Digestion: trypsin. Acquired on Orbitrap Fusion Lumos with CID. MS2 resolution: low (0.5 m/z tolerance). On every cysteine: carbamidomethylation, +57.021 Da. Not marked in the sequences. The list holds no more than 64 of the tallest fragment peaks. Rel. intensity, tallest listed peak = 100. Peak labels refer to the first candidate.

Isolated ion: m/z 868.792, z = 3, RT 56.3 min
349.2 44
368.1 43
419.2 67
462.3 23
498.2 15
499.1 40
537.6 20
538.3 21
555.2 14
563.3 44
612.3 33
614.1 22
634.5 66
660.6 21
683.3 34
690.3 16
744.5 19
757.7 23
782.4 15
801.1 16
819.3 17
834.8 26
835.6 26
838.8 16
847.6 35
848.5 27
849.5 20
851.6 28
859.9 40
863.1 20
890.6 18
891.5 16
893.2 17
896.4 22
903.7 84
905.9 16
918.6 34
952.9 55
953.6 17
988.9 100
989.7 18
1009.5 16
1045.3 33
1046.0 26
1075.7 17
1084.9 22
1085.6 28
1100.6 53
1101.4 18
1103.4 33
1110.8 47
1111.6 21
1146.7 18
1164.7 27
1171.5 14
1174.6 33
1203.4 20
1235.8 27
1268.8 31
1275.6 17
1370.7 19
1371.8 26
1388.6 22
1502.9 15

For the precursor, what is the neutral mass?
From (m/z − 1.00728) × 3 we get 2603.354 Da.

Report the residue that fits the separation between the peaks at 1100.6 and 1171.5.
The spacing of 70.9 matches alanine (A), whose residue mass is 71.0.

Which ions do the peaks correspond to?
419.2  y3 +MIR
690.3  y6 +GVD
1100.6  y10
1171.5  y11 +A
1268.8  y12 +P
903.7  y16++
952.9  y17++ +V
988.9  y18++ +A
1045.3  y19++ +I
1110.8  y20++ +M
1174.6  y21++ +Q
1203.4  y22++ +G
498.2  b5-H2O
612.3  b6-NH3
782.4  b8-NH3
918.6  b9-H2O
1075.7  b10-NH3
863.1  parent-H2O+++

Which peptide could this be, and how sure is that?
QAGQMIAVHRPFPAPAELGVDMIR
Reliability: 0.98
Could also be: none found

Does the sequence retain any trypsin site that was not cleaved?
No.